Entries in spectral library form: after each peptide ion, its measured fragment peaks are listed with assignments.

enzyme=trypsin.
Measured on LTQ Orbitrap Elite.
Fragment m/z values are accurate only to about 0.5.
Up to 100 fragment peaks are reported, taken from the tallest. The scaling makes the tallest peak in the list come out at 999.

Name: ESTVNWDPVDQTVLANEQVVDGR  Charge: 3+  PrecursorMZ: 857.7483
254.0 13
288.1 13
297.0 20
304.0 111
325.1 32
329.1 42 y3-H2O
347.1 155 y3
359.1 55
373.0 41
385.1 45
389.1 41
399.2 106 b4-H2O
417.2 94 b4
430.2 267
446.2 151 y4
452.2 45
469.2 44
470.4 38
486.3 72
504.2 204
529.3 170
543.3 166
545.2 98 y5
546.4 51
561.1 47
575.2 42
580.3 240
602.2 66
630.4 81
631.4 53
649.9 78
673.4 127 y6
701.4 133
706.5 303
706.9 243
717.3 128 b6
727.3 361 b13-H2O++
736.3 136 b13++
771.9 170
772.4 256 y14++
772.9 181
775.3 152
802.4 192 y7
830.5 606
831.4 144
832.4 199 b7
840.0 191
840.4 284
840.7 203
849.4 310
885.4 132 b16++
899.5 231 y8-NH3
908.5 60
916.5 235 y8
928.0 142 y17++
943.5 84
950.4 115 b17++
970.6 78
987.5 133 y9
988.5 118
1003.5 68
1013.0 92
1014.4 91 b18++
1063.5 427 b19++
1064.0 289
1064.5 122
1069.5 163
1078.6 129
1100.6 362 y10
1113.1 233 b20++
1113.6 289
1134.6 175
1154.7 818
1155.6 356
1156.5 75
1170.5 103 b21++
1182.6 66 y11-NH3
1211.7 999
1212.7 451
1233.7 50
1234.5 40
1262.6 54
1265.8 34
1280.8 95
1298.7 829
1299.7 529
1301.7 37
1338.5 28
1349.5 14
1356.6 81
1359.4 12
1372.6 84 b12
1401.8 18
1452.6 32
1470.6 82
1472.6 80
1486.7 16
1509.8 31
1542.1 15
1566.7 18
ID confidence: confident